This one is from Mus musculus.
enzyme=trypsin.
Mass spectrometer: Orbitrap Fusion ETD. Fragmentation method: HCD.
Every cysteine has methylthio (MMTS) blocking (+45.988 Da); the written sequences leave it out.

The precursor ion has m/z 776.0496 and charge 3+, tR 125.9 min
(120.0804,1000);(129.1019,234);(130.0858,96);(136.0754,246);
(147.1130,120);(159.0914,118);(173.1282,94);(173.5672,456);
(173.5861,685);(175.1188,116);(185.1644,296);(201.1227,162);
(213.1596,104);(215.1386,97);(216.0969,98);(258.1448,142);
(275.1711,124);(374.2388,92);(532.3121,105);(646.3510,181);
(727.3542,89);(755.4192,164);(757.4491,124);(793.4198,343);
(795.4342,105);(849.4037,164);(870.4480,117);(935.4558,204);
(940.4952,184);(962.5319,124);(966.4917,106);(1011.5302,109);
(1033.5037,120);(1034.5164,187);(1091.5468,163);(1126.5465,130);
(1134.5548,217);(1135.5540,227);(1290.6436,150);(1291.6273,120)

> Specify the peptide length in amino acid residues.
It has 21 residues.

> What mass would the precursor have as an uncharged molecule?
Computed: 2325.127 Da. Method: (m/z − 1.00728) × 3.

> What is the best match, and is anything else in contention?
VIFSGSLDFFSDAFFNSAVQK
P(correct): 0.99

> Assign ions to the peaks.
immonium F = 120.0804, y1-H2O = 129.1019, y1-NH3 = 130.0858, y1 = 147.1130, internal SL-CO = 173.1282, a2 = 185.1644, internal SL = 201.1227, b2 = 213.1596, y2-NH3 = 258.1448, y2 = 275.1711, y3 = 374.2388, y5 = 532.3121, y6 = 646.3510, y7 = 793.4198, y8 = 940.4952, b9 = 966.4917, y9 = 1011.5302, y10 = 1126.5465

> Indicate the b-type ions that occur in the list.
b2 and b9.

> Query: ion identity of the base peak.
m/z 120.0804 is labelled immonium F, which refers to the immonium ion of phenylalanine.

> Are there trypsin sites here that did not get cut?
Count: 0.